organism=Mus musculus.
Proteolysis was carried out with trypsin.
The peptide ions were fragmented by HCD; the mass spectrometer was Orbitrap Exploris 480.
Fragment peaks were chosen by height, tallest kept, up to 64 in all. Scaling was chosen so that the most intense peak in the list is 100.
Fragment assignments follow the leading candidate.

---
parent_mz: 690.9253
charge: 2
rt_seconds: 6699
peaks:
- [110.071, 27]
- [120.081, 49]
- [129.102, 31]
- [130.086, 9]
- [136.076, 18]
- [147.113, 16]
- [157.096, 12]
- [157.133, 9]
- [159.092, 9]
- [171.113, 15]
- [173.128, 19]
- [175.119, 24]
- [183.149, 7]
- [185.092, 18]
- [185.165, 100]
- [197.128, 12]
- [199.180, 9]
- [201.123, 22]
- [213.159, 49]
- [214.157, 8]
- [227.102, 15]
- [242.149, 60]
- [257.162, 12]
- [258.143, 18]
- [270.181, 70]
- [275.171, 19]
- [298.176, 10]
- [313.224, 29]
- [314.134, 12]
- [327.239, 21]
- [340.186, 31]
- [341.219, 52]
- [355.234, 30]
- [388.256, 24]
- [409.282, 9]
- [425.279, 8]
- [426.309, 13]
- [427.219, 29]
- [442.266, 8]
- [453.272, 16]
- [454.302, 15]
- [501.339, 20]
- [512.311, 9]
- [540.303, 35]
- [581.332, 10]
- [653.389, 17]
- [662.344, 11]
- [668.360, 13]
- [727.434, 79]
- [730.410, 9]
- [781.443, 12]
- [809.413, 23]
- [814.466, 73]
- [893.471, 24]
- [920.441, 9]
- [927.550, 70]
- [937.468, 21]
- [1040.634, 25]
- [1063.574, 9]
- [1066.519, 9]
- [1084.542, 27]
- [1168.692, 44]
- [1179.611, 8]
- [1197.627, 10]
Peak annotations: 147.113 is y1, 275.171 is y2, 388.256 is y3, 501.339 is y4, 727.434 is y6, 814.466 is y7, 927.550 is y8, 1040.634 is y9, 1168.692 is y11, 213.159 is b2, 270.181 is b3, 341.219 is b4, 454.302 is b5, 129.102 is y1-H2O, 130.086 is y1-NH3, 257.162 is y2-H2O, 258.143 is y2-NH3, 512.311 is y9-NH3^2+, 185.165 is a2, 313.224 is a4, 426.309 is a5, 157.096 is int(SP-CO), 171.113 is int(LG), 173.128 is int(LS-CO), 185.092 is int(SP), 201.123 is int(LS), 227.102 is int(PE), 242.149 is int(IQ), 298.176 is int(LSP), 314.134 is int(SPE), 340.186 is int(PEL), 355.234 is int(LIQ), 427.219 is int(LSPE), 453.272 is int(PELI), 581.332 is int(PELIQ)
Potential peptides: {"VLGALLSPELIQK": 0.75}
Neutral mass: 1379.836 Da